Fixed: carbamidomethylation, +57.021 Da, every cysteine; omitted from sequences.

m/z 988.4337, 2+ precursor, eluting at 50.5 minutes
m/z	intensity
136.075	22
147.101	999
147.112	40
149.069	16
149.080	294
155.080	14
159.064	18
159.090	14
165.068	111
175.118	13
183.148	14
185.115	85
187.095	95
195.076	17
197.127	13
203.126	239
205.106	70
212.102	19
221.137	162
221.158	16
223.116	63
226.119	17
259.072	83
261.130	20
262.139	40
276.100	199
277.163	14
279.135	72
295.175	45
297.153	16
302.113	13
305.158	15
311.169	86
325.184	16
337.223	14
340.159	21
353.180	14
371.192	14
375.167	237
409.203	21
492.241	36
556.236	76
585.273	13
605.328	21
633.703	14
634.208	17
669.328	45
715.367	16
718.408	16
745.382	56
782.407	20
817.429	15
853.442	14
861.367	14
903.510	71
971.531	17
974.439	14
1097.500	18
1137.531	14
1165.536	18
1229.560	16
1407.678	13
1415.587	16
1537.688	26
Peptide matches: {"M[+15.9949]QVWDACSEALIM[+15.9949]FDK": "very high"}
Mods: oxidation on M1 and oxidation on M13; Calculated mass: 1974.8526 Da; Share of listed intensity explained: 26%; Backbone bonds with an ion: 11 of 15
Peak labels: 147.112 y(1) +K | 262.139 y(2) +D | 409.203 y(3) +F | 556.236 y(4) +M[+15.9949] | 669.328 y(5) +I | 782.407 y(6) +L | 853.442 y(7) +A | 1229.560 y(10) +CSE | 1415.587 y(12) +DA | 276.100 b(2) +M[+15.9949]Q | 375.167 b(3) +V | 492.241 y(4)-CH4SO | 605.328 y(5)-CH4SO | 718.408 y(6)-CH4SO | 1537.688 y(13)-CH4SO | 212.102 b(2)-CH4SO | 259.072 b(2)-NH3 | 311.169 b(3)-CH4SO | 159.090 imm W

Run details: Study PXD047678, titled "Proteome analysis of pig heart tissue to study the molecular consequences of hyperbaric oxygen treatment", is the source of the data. Organism: Sus scrofa domesticus. For digestion, trypsin was used. MS/MS on Q Exactive, fragmentation by HCD.